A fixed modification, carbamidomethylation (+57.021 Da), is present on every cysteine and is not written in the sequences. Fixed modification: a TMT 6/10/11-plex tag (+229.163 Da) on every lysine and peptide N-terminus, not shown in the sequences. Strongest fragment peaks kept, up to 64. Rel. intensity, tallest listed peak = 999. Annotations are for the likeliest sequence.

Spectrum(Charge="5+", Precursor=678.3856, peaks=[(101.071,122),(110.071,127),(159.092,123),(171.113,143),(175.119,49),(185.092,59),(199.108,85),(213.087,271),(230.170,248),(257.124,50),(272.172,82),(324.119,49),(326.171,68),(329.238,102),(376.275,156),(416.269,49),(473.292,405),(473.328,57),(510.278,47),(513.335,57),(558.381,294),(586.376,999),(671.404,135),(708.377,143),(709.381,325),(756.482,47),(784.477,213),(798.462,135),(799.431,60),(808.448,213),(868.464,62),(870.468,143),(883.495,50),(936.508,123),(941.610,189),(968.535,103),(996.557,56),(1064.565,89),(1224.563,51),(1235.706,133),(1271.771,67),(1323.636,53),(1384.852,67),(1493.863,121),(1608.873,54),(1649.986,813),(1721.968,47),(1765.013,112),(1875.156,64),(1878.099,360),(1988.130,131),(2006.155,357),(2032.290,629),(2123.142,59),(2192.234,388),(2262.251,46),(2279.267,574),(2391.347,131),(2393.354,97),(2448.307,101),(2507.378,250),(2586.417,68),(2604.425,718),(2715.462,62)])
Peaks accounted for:
376.275 → y1
513.335 → y2
671.404 → y4
1235.706 → y9
1649.986 → y11
1765.013 → y12
1878.099 → y13
2006.155 → y14
2192.234 → y15
2279.267 → y16
2507.378 → y18
2604.425 → y19
329.238 → b1
416.269 → b2
473.292 → b3
586.376 → b4
784.477 → b6
996.557 → b8
1988.130 → y14-H2O
2262.251 → y16-NH3
2586.417 → y19-H2O
558.381 → a4
756.482 → a6
171.113 → int(GL)
185.092 → int(PD-CO)
199.108 → int(PT)
213.087 → int(PD)
326.171 → int(PDL)
101.071 → imm. Q
110.071 → imm. H
159.092 → imm. W
230.170 → whole tag
Putative peptide: VSGLPTPDLSWQLDGKPVRPDSAHK
Probability correct: 99%
Other candidates: -
Mods: only the fixed ones; Formula: C144[13C]12H250N37[15N]3O43; Precursor mass error: -0.1 ppm; Intensity explained: 68%; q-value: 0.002; Measured neutral mass: 3386.892 Da

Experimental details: Source organism: Homo sapiens. Conditions of this sample: material: esophageal biopsy; multiplexed: Barrett's esophagus, paired adjacent normal and non-Barrett's control biopsies. enzyme=trypsin. Which instrument? Q Exactive HF-X. The peak lists were processed by MaxQuant, which moves fragments of known charge to their 1+ m/z.